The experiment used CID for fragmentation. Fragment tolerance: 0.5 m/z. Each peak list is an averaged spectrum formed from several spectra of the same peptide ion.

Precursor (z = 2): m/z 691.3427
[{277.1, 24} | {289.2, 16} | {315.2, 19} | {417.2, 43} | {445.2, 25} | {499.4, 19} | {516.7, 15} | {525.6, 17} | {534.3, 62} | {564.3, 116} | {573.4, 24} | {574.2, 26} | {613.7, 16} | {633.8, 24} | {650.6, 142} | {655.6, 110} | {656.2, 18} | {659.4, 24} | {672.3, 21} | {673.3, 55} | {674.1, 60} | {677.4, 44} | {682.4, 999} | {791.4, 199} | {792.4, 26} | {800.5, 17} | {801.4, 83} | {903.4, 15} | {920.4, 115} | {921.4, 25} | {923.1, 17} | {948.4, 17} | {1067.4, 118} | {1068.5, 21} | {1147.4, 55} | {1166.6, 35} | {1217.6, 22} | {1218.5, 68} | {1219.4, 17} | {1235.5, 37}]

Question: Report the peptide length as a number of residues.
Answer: 12 residues in total.

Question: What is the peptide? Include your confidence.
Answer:
#1 QSVFENIM[Oxidation]QAAK (99%)

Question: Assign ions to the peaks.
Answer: [(289.2, "y3"), (417.2, "y4"), (564.3, "y5"), (791.4, "y7"), (920.4, "y8"), (1067.4, "y9"), (534.3, "y9++"), (1166.6, "y10"), (1235.5, "b11"), (659.4, "y6-H2O"), (445.2, "b4-NH3"), (574.2, "b5-NH3"), (801.4, "b7-NH3"), (948.4, "b8-NH3"), (1147.4, "b10-NH3"), (1217.6, "b11-H2O"), (1218.5, "b11-NH3"), (682.4, "prec-H2O++"), (792.4, "y7 13C"), (921.4, "y8 13C"), (1068.5, "y9 13C"), (1219.4, "b11-NH3 13C")]

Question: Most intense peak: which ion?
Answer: The ion at m/z 682.4 is prec-H2O++, corresponding to the whole peptide after loss of water.

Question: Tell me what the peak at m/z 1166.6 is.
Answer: m/z 1166.6 is identified as y10, representing the last 10 residues (VFENIMQAAK), charge 1+.

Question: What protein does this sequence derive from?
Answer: Probable mitochondrial pyruvate carrier 1 (mpc1, O74847), residues 121 to 132.